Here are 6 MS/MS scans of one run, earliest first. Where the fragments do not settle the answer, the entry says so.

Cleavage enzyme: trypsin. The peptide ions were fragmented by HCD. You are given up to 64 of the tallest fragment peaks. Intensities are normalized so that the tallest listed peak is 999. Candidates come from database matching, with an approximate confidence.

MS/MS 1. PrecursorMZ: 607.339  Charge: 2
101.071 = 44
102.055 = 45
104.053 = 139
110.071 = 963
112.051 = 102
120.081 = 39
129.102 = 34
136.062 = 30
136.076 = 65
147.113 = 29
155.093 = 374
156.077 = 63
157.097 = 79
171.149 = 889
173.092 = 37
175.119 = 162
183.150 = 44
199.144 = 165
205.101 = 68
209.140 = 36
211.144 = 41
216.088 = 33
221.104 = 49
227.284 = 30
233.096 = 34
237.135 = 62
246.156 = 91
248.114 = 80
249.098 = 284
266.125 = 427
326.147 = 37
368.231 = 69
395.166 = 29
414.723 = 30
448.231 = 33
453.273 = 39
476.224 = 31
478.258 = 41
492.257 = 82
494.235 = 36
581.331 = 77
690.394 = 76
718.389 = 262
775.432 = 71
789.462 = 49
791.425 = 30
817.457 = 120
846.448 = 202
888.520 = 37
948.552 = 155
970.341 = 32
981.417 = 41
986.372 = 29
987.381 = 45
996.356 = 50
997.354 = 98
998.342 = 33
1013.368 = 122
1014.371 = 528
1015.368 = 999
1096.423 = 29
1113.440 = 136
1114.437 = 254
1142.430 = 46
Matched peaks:
368.231,y3
948.552,y8
266.125,b2
718.389,b6
846.448,b7
492.257,b8++
248.114,b2-H2O
249.098,b2-NH3
414.723,b7-H2O++
690.394,a6
395.166,int EQH
453.273,int PLLE
494.235,int EQHV
581.331,int PLLEQ
101.071,immonium Q
102.055,immonium E
110.071,immonium H
Top candidate: HQPLLEQHVL
Reliability: 45%
Measured neutral mass: 1212.663 Da

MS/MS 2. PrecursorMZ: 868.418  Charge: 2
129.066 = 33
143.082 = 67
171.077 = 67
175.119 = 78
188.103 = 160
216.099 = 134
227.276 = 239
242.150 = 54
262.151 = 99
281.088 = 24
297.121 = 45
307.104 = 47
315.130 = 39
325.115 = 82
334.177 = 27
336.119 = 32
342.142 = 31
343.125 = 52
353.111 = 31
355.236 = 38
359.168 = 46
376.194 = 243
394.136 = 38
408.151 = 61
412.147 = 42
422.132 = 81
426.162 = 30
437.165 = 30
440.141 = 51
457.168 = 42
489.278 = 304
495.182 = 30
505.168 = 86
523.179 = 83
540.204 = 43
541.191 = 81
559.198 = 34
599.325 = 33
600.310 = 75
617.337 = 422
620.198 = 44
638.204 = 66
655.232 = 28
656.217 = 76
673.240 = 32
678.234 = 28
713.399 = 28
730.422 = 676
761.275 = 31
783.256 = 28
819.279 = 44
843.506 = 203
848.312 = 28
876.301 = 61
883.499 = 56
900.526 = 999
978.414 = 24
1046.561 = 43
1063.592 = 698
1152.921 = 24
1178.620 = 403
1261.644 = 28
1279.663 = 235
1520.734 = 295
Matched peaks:
175.119,y1
262.151,y2
376.194,y3
489.278,y4
617.337,y5
730.422,y6
843.506,y7
900.526,y8
1063.592,y9
1178.620,y10
1279.663,y11
1520.734,y14
216.099,b2
457.168,b5
673.240,b7
359.168,y3-NH3
599.325,y5-H2O
600.310,y5-NH3
713.399,y6-NH3
883.499,y8-NH3
1046.561,y9-NH3
1261.644,y11-H2O
353.111,b4-NH3
440.141,b5-NH3
540.204,b6-H2O
541.191,b6-NH3
655.232,b7-H2O
656.217,b7-NH3
819.279,b8-NH3
876.301,b9-NH3
188.103,a2
242.150,int LQ
334.177,int YGI
336.119,int DYG
343.125,int TD(-h2o)GS
355.236,int ILQ
437.165,int TDYG
Top candidate: NTD(-h2o)GSTDYGILQINSR
Reliability: 80%
Competing matches: NTDGS(-h2o)TDYGILQINSR, probability 10%
Measured neutral mass: 1734.821 Da

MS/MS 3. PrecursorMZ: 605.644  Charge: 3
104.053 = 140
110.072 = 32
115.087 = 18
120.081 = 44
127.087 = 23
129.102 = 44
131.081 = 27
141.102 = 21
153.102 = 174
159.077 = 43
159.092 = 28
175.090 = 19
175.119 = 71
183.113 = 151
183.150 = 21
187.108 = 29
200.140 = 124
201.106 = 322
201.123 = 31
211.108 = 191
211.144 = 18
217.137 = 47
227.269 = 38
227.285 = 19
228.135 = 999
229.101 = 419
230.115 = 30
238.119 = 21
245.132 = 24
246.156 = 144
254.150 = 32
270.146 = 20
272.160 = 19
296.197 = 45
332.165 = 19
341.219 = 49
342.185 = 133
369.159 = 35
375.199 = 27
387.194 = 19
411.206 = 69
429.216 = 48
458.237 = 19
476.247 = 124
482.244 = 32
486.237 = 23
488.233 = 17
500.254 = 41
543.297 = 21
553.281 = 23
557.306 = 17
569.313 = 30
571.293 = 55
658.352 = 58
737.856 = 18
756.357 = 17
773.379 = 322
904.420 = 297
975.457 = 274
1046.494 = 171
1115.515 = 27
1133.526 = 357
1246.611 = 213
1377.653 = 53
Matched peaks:
175.119,y1
246.156,y2
375.199,y3
476.247,y4
658.352,y6
773.379,y7
387.194,y7++
904.420,y8
975.457,y9
488.233,y9++
1046.494,y10
1133.526,y11
1246.611,y12
1377.653,y13
737.856,y14++
228.135,b2
341.219,b3
569.313,b5
458.237,y4-H2O
230.115,y4-NH3++
557.306,y5-H2O
756.357,y7-NH3
1115.515,y11-H2O
211.108,b2-NH3
200.140,a2
131.081,int SA-CO
159.077,int SA
183.113,int T(-h2o)V
183.150,int IP-CO
201.106,int PM-CO
201.123,int LS
211.144,int IP
217.137,int ML-CO
229.101,int PM
245.132,int ML
254.150,int LSA-H2O
272.160,int LSA
332.165,int MLS
342.185,int IPM
429.216,int PMLS
500.254,int PMLSA
571.293,int PMLSAA
104.053,immonium M
Top candidate: LNIPMLSAAMDT(-h2o)VTEAR
Reliability: 65%
Competing matches: LNIPMLSAAMDTVT(-h2o)EAR, probability 10%
Measured neutral mass: 1813.910 Da

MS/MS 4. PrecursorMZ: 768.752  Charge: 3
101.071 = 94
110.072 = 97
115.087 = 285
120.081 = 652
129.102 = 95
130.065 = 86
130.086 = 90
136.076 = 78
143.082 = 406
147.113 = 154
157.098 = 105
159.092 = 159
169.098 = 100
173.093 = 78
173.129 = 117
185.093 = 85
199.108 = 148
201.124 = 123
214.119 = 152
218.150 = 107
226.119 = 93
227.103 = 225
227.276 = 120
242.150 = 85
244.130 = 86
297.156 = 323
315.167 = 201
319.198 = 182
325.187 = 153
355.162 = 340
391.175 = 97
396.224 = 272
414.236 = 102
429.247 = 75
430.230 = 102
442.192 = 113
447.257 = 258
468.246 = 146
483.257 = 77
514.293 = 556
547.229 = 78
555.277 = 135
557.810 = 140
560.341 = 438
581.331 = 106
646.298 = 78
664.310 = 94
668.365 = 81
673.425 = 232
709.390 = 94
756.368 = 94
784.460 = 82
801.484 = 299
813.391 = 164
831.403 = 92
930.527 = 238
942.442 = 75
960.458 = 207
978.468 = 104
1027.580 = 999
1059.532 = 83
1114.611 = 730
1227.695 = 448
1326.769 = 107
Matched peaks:
147.113,y1
218.150,y2
319.198,y3
447.257,y4
560.341,y5
673.425,y6
801.484,y7
930.527,y8
1027.580,y9
514.293,y9++
1114.611,y10
557.810,y10++
1227.695,y11
1326.769,y12
143.082,b2
214.119,b3
315.167,b4
414.236,b5
831.403,b9
978.468,b10
129.102,y1-H2O
130.086,y1-NH3
201.124,y2-NH3
429.247,y4-H2O
430.230,y4-NH3
784.460,y7-NH3
297.156,b4-H2O
396.224,b5-H2O
483.257,b6-H2O
756.368,b8-H2O
813.391,b9-H2O
960.458,b10-H2O
1059.532,b11-H2O
115.087,a2
157.098,int SP-CO
173.093,int AT
185.093,int SP
199.108,int PE-CO
226.119,int AAT-H2O
227.103,int PE
242.150,int QI
244.130,int AAT
355.162,int PEQ
391.175,int WGF
442.192,int SPEQ
468.246,int PEQI
581.331,int PEQIL
709.390,int PEQILQ
101.071,immonium Q
120.081,immonium F
159.092,immonium W
Top candidate: AAATVSSWGFVISPEQILQTAK
Reliability: 90%
Formula: C105H166N26O32
Cleavages seen: 17 of 21
Measured neutral mass: 2303.234 Da
Order taken from the database: S6-G9

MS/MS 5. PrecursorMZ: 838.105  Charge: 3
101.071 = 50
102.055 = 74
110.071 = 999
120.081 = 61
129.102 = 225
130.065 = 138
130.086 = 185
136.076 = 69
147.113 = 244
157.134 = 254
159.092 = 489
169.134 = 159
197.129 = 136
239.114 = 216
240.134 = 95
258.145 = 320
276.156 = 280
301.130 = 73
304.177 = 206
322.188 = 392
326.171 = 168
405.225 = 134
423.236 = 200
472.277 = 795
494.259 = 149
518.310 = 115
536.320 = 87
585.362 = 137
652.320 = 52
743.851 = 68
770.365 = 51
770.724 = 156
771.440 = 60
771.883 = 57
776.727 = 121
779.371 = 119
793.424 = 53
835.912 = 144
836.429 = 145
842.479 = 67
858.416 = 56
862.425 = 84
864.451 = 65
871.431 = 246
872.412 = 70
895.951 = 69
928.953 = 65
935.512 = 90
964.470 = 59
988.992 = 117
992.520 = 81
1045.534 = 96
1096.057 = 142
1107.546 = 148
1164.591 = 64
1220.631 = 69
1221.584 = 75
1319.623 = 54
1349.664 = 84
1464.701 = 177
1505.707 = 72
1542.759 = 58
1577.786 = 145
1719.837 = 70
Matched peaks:
147.113,y1
276.156,y2
472.277,y4
585.362,y5
771.440,y6
842.479,y7
1107.546,y9
1220.631,y10
1349.664,y11
1464.701,y12
1577.786,y13
895.951,y15++
988.992,y16++
1045.534,y17++
1096.057,y18++
1164.591,y19++
776.727,y19+++
322.188,b3
423.236,b4
536.320,b5
935.512,b8
1542.759,b13
771.883,b13++
835.912,b14++
871.431,b15++
964.470,b16++
129.102,y1-H2O
130.086,y1-NH3
258.145,y2-H2O
304.177,b3-H2O
405.225,b4-H2O
518.310,b5-H2O
862.425,b15-H2O++
157.134,a2
169.134,int PV-CO
197.129,int PV
239.114,int HT
301.130,int WN
326.171,int PVE
101.071,immonium Q
102.055,immonium E
110.071,immonium H
159.092,immonium W
Top candidate: AIHTLWNVLDELDQAWLPVEK plus a sodium ion in place of a proton (+21.982 Da), site not determined
Reliability: 90%
Measured neutral mass: 2511.293 Da

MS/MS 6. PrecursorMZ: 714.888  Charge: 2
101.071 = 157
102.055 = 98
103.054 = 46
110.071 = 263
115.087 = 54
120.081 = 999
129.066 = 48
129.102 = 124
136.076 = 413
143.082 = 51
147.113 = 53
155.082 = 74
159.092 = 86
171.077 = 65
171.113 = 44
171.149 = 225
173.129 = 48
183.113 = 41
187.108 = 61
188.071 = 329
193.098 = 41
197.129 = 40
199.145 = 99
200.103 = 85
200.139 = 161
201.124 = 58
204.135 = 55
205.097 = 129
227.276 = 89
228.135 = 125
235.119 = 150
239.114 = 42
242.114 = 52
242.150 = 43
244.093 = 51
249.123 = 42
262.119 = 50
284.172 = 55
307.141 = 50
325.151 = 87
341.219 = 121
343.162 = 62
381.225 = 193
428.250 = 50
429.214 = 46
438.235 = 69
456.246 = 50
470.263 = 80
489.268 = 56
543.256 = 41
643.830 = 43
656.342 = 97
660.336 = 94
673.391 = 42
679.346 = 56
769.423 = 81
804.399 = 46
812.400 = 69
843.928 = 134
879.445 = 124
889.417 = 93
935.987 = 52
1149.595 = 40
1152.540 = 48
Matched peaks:
205.097,y1
660.336,y6
228.135,b2
341.219,b3
470.263,b4
656.342,b5
769.423,b6
200.139,a2
102.055,immonium E
159.092,immonium W
Top candidate: NLIEWLPGSTIW
Reliability: 70%
Measured neutral mass: 1427.761 Da